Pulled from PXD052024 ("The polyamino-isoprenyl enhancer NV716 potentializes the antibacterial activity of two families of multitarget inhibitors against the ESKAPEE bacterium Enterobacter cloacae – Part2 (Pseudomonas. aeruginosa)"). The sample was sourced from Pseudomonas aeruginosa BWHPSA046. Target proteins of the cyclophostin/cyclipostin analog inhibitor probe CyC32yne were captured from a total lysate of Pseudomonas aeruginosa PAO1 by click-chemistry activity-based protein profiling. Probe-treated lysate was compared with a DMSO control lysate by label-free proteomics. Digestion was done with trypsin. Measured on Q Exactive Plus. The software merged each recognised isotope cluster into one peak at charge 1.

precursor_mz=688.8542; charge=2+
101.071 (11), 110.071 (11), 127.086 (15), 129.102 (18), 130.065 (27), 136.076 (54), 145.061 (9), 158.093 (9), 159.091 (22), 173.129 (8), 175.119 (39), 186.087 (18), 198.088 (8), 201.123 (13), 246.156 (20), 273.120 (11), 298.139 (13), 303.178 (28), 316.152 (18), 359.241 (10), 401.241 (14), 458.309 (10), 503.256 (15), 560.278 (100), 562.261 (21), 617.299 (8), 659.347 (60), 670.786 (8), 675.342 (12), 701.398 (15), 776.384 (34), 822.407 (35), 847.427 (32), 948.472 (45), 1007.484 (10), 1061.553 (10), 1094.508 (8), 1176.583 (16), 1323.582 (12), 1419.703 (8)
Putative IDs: {"VTDLTATLSGDQR": 0.99}
Calculated mass: 1375.6943 Da; Intensity explained: 37%; Backbone bonds with an ion: 9 of 12; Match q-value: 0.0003
Peaks accounted for:
101.071 11 immonium Q
110.071 11 ?
127.086 15 ?
129.102 18 ?
130.065 27 ?
136.076 54 ?
145.061 9 ?
158.093 9 y1-NH3
159.091 22 ?
173.129 8 a2
175.119 39 y1
186.087 18 ?
198.088 8 ?
201.123 13 b2
246.156 20 ?
273.120 11 ?
298.139 13 b3-H2O
303.178 28 y2
316.152 18 b3
359.241 10 ?
401.241 14 ?
458.309 10 ?
503.256 15 ?
560.278 100 ?
562.261 21 y5
617.299 8 ?
659.347 60 ?
670.786 8 ?
675.342 12 y6
701.398 15 ?
776.384 34 y7
822.407 35 ?
847.427 32 y8
948.472 45 y9
1007.484 10 ?
1061.553 10 y10
1094.508 8 ?
1176.583 16 y11
1323.582 12 ?
1419.703 8 ?